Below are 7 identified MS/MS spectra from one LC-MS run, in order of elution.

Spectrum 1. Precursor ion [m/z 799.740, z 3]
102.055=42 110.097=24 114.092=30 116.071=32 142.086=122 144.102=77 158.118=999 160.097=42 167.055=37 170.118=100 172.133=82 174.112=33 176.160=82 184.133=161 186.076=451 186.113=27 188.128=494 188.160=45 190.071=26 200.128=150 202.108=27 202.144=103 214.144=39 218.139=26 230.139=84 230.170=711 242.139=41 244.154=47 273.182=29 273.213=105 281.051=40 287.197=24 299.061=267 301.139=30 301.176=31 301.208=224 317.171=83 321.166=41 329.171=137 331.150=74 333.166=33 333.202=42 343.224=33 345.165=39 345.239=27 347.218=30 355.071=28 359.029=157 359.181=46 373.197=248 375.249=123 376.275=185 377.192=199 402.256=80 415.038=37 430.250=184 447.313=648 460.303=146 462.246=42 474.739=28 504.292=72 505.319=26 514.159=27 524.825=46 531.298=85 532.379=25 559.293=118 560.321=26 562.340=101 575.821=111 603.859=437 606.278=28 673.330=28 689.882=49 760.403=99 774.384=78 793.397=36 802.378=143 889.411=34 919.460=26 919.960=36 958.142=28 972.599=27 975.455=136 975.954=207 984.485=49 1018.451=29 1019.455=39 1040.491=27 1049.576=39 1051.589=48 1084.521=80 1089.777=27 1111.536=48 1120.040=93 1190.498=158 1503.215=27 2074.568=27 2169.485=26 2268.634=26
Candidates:
1. (tmt)-AEEGGESEGDASEK(tmt)DAK(tmt) isolated at M+1: 0.99
Cleavages seen: 13 of 16
Protein's organism: Mus musculus
Stretches of unproven order: G9-D10, A11-S12
Peaks accounted for:
imm(E) 102.055
tag ion 230.170
a1+ 273.213
b1+ 301.208
y1+ 376.275
a2+ 402.256
b2+ 430.250
y2+ 447.313
y4++ 460.303
y5++ 524.825
a3+ 531.298
b3+ 559.293
y3+ 562.340
y7++ 603.859
b5+ 673.330
y9++ 689.882
a6+ 774.384
prec-H2O+++ 793.397
b6+ 802.378
b7+ 889.411
y14++ 919.460
y14++ M+1 919.960
b15++ 975.455
b15++ M+1 975.954
b8+ 1018.451
b8+ M+1 1019.455
b10+ 1190.498

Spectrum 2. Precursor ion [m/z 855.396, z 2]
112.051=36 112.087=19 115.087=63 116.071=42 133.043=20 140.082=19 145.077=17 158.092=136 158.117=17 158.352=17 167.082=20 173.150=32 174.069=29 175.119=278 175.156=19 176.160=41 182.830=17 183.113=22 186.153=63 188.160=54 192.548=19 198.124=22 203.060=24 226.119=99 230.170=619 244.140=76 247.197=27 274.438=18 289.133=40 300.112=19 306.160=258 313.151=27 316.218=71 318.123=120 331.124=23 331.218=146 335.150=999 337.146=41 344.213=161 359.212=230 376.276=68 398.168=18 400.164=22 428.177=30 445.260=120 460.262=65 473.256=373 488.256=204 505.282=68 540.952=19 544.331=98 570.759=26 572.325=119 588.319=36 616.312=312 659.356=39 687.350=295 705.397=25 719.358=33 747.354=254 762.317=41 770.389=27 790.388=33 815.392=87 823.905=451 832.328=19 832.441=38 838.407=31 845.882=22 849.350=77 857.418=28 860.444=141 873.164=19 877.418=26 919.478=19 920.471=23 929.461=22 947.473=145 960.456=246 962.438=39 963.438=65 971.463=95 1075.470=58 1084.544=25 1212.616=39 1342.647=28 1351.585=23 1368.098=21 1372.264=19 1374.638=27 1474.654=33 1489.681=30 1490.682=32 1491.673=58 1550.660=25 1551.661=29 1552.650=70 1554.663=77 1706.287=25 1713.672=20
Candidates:
1. (tmt)-EEQMLSPQSDC(cam)R isolated at M+1: 0.99
Cleavages seen: 8 of 11
Protein's organism: Mus musculus
Stretches of unproven order: P7-D10
Peaks accounted for:
imm(R-NH3) 112.087
imm(C(cam)) 133.043
y1-NH3+ 158.092
y1+ 175.119
tag ion 230.170
int SPQ 313.151
y2-NH3+ 318.123
int QSD 331.124
a1+ 331.218
y2+ 335.150
b1+ 359.212
int PQSD 428.177
a2+ 460.262
b2+ 488.256
a3+ 588.319
b3+ 616.312
a4+ 719.358
b4+ 747.354
y6+ 762.317
y7-NH3+ 832.328
a5+ 832.441
prec-H2O++ 845.882
y7+ 849.350
b5+ 860.444
a6+ 919.478
b6-H2O+ 929.461
b6+ 947.473
y8+ 962.438
y8+ M+1 963.438
y9-H2O+ 1075.470
b10+ 1374.638

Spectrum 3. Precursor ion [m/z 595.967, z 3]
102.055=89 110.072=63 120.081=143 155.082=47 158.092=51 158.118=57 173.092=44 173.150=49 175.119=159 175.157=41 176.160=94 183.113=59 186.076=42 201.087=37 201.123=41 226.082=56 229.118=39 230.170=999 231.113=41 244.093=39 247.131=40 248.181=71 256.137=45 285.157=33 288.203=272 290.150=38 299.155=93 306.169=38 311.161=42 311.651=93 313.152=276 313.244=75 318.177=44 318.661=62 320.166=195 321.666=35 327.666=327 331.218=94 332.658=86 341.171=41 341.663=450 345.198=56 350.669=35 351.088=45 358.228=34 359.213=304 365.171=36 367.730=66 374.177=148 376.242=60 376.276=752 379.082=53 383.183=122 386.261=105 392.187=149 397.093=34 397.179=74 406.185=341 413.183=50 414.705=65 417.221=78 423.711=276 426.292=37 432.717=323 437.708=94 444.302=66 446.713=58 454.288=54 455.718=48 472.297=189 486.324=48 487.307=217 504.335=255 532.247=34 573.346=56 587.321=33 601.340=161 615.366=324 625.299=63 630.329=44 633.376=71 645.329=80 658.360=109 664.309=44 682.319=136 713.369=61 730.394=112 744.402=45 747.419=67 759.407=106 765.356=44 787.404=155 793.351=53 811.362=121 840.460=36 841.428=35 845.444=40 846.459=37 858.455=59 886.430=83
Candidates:
1. (tmt)-ELEGEVENEQK(tmt), carrying an aluminium ion in place of three protons (+23.958 Da) at an undetermined site: 0.90
Peaks accounted for:
imm(E) 102.055
tag ion 230.170
a1+ 331.218
b1+ 359.213
y1+ 376.276
a2+ 444.302
b2-H2O+ 454.288
b2+ 472.297
y2-H2O+ 486.324
y2-NH3+ 487.307
y2+ 504.335
y3-H2O+ 615.366
b3+ 625.299
y3+ 633.376
b4-H2O+ 664.309
b4+ 682.319
y4-NH3+ 730.394
y4+ 747.419
b5-H2O+ 793.351
b5+ 811.362
y5-H2O+ 858.455

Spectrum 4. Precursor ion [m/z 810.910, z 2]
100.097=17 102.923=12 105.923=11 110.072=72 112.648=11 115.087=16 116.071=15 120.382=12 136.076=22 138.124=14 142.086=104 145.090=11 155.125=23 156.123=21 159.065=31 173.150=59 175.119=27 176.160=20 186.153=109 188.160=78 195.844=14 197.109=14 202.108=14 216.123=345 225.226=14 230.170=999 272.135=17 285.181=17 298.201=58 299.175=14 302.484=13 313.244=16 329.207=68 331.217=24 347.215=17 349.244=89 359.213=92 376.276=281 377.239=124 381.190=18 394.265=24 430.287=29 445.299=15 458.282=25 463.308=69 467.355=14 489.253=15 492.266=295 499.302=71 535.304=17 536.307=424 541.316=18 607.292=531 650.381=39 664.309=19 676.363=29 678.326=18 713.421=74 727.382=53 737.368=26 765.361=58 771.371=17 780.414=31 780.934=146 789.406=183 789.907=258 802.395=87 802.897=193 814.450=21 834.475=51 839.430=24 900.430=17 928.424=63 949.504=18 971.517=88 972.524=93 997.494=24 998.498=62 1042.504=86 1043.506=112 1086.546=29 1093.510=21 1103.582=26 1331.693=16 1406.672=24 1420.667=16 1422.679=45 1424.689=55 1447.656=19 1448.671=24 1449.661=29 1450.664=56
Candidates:
1. (tmt)-FDDGTYRC(cam)K(tmt) isolated at M+1: 0.90
Cleavages seen: 8 of 8
Protein's organism: Mus musculus
Stretches of unproven order: none
Peaks accounted for:
imm(Y) 136.076
tag ion 230.170
a1+ 349.244
y1+ 376.276
b1+ 377.239
b2+ 492.266
y2+ 536.307
b3+ 607.292
b4+ 664.309
a5+ 737.368
b5+ 765.361
a6+ 900.430
b6+ 928.424

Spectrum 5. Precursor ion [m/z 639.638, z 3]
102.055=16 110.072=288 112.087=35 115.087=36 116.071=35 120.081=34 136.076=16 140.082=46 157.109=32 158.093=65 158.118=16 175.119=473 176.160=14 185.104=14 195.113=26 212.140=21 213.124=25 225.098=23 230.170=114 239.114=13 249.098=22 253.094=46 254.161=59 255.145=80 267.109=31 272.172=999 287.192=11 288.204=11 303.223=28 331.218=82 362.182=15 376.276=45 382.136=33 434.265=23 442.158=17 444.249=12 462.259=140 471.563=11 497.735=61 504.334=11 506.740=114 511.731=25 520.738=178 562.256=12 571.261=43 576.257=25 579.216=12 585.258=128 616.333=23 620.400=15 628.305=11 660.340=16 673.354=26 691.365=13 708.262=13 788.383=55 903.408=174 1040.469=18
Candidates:
1. (tmt)-TMPGGN(deam)DHEIFTDPR: 0.99
Cleavages seen: 10 of 14
Protein's organism: Mus musculus
Stretches of unproven order: P3-G4, I10-D13
Peaks accounted for:
imm(E) 102.055
imm(H) 110.072
imm(R-NH3) 112.087
imm(F) 120.081
y1-H2O+ 157.109
y1-NH3+ 158.093
y1+ 175.119
int DH-CO 225.098
tag ion 230.170
int HE-CO 239.114
int HE-H2O 249.098
int DH 253.094
y2-H2O+ 254.161
y2-NH3+ 255.145
int HE 267.109
y2+ 272.172
a1+ 303.223
b1+ 331.218
int DHE 382.136
a2+ 434.265
int PGGN(deam)D 442.158
b2-H2O+ 444.249
b2+ 462.259
b8-H2O++ 511.731
b8++ 520.738
b9-H2O++ 576.257
int PGGN(deam)DH 579.216
b9++ 585.258
b4+ 616.333
b5+ 673.354
b6+ 788.383
b7+ 903.408
b8+ 1040.469

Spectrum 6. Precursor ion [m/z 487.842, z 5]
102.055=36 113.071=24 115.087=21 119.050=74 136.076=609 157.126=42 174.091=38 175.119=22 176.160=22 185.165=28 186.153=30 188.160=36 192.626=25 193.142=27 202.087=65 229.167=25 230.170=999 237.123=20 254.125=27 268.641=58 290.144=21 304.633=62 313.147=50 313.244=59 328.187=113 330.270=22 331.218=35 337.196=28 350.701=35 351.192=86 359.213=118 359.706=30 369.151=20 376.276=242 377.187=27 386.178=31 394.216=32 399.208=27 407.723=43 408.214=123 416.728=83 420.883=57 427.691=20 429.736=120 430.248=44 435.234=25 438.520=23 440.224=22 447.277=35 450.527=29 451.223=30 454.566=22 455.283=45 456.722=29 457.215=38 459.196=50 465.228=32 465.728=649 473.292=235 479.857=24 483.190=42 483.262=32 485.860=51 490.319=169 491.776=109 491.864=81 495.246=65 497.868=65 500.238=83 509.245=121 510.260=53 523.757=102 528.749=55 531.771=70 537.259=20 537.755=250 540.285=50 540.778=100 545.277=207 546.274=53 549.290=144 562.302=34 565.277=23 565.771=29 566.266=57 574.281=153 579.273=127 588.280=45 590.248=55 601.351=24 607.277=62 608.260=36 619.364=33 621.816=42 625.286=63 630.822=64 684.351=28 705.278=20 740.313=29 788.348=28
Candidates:
1. (tmt)-EADRNDSGTYDLVLENK(tmt) with a calcium ion in place of two protons (+37.947 Da); the site is not settled: 0.90
Protein's organism: Mus musculus
Peaks accounted for:
imm(E) 102.055
imm(Y) 136.076
tag ion 230.170
int DLV 328.187
a1+ 331.218
b4++ 351.192
b1+ 359.213
y1+ 376.276
y4-NH3++ 377.187
int DRN 386.178
b5-H2O++ 399.208
b5++ 408.214
b2+ 430.248
y5++ 435.234
b6-H2O++ 456.722
b6-NH3++ 457.215
b6++ 465.728
y2-NH3+ 473.292
y6-NH3++ 483.262
y2+ 490.319
y6++ 491.776
b7-H2O++ 500.238
b7++ 509.245
b8-H2O++ 528.749
b8++ 537.755
y7-H2O++ 540.285
y7-NH3++ 540.778
b3+ 545.277
y7++ 549.290
b9-H2O++ 579.273
b9++ 588.280
y8-H2O++ 621.816
y8++ 630.822
b4-NH3+ 684.351

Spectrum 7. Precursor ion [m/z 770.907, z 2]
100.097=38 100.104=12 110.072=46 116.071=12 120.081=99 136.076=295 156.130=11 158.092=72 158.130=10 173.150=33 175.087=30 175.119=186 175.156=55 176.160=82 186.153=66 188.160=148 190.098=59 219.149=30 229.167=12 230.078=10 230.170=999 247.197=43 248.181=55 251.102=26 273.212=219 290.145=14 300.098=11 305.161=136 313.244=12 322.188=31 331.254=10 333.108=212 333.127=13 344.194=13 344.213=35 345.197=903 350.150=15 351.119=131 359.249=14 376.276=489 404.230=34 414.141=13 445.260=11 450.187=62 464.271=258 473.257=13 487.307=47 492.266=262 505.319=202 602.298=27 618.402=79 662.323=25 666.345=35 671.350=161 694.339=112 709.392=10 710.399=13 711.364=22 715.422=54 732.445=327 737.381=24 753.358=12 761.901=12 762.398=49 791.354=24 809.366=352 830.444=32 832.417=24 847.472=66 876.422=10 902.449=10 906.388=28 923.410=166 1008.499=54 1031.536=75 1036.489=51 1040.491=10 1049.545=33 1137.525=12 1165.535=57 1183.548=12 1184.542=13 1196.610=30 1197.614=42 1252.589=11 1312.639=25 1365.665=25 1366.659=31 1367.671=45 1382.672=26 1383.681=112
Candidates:
1. (tmt)-DFW(ox)DNLEK(tmt): 0.90
Cleavages seen: 7 of 7
Protein's organism: Mus musculus
Stretches of unproven order: none
Peaks accounted for:
imm(F) 120.081
int DN 230.078
tag ion 230.170
b1+ 345.197
int FW(ox) 350.150
y1-NH3+ 359.249
y1+ 376.276
a2+ 464.271
y2-H2O+ 487.307
b2+ 492.266
y2+ 505.319
y3+ 618.402
a3+ 666.345
b3+ 694.339
y4-NH3+ 715.422
y4+ 732.445
prec-H2O++ 761.901
prec-NH3++ 762.398
b4-H2O+ 791.354
b4+ 809.366
y5-NH3+ 830.444
y5+ 847.472
b5-NH3+ 906.388
b5+ 923.410
a6+ 1008.499
y6-H2O+ 1031.536
b6+ 1036.489
y6+ 1049.545
b7+ 1165.535
y7+ 1196.610
y7+ M+1 1197.614

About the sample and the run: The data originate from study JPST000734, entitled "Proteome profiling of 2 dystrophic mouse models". Sample organism: Mus musculus. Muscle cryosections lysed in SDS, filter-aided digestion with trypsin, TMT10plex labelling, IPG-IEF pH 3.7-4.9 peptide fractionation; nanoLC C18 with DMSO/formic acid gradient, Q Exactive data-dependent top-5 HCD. The sample: strain: C57BL/6 background; material: tibialis anterior muscle; health: mixed: healthy and Duchenne muscular dystrophy models; time: 80 weeks of age; multiplexed genotypes: wild type, mdx, mdx52 (3 mice each); fraction: IEF fraction 18. The peptides come from proteins digested with trypsin. Recorded with HCD fragmentation (instrument: Q Exactive).